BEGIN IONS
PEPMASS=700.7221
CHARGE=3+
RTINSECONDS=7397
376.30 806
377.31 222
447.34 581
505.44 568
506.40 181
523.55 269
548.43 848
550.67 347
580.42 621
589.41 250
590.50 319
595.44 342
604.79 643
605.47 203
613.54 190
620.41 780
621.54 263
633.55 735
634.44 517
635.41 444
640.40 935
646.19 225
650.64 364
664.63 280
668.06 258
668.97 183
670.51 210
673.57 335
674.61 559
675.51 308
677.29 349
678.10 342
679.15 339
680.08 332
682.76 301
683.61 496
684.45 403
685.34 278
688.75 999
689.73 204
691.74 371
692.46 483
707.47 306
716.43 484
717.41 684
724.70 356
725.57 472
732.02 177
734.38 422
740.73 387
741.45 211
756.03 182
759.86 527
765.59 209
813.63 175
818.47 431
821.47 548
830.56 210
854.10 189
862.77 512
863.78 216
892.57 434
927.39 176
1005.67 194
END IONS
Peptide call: (tmt)-SGEVDLHQLASTWAK(tmt)
Confidence: almost certain
Close rivals: none
Mods: a TMT 6/10/11-plex tag on the N-terminus and a TMT 6/10/11-plex tag on K15 | Calculated mass: 2099.1417 Da | Organism: Homo sapiens | Stretches of unproven order: S1-D5, H7-Q8, S11-T12
Assignments: {"y1": 376.30, "y1 13C": 377.31, "y2": 447.34, "b8 2+": 548.43, "b9 2+": 604.79, "y3": 633.55, "b10 2+": 640.40, "y10 2+": 692.46, "b5": 717.41, "y4 or b12 2+": 734.38, "y5": 821.47, "b6": 830.56, "b14-H2O 2+": 854.10, "y6": 892.57, "y7": 1005.67}

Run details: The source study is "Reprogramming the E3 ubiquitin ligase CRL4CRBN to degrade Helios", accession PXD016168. The sample under study is from Homo sapiens. Protease for the digest: trypsin. MS instrument: Orbitrap Fusion Lumos | fragmentation: CID. Fragments were measured at unit resolution, so match them within 0.5 m/z.